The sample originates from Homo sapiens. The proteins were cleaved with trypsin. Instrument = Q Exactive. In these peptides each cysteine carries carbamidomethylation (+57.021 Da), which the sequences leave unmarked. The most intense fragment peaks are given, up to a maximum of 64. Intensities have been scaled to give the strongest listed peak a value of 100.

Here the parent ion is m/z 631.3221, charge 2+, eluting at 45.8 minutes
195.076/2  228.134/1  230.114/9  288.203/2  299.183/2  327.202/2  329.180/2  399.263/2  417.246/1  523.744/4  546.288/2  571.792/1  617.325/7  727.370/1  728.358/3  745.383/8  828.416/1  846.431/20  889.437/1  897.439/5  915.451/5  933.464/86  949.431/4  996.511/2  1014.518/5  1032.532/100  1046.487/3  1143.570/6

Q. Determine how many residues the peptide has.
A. 11 residues.

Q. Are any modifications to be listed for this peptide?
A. Modified: yes (deamidation on Q9).

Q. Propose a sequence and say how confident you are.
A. TQVSTQAEQ(+0.98)LR
Estimated confidence: 99%
Next best: none close

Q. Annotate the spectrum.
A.
1032.532  y9
933.464  y8
846.431  y7
230.114  b2
745.383  y6
617.325  y5
1143.570  y10-NH3
1014.518  y9-H2O
915.451  y8-H2O
728.358  y6-NH3
546.288  y4
288.203  y2
329.180  b3
417.246  y3
727.370  y6-H2O
571.792  y10-H2O++
828.416  y7-H2O
228.134  internal QV

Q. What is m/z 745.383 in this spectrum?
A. Assignment for m/z 745.383: y6, i.e. the last 6 residues (QAEQLR), charge 1+.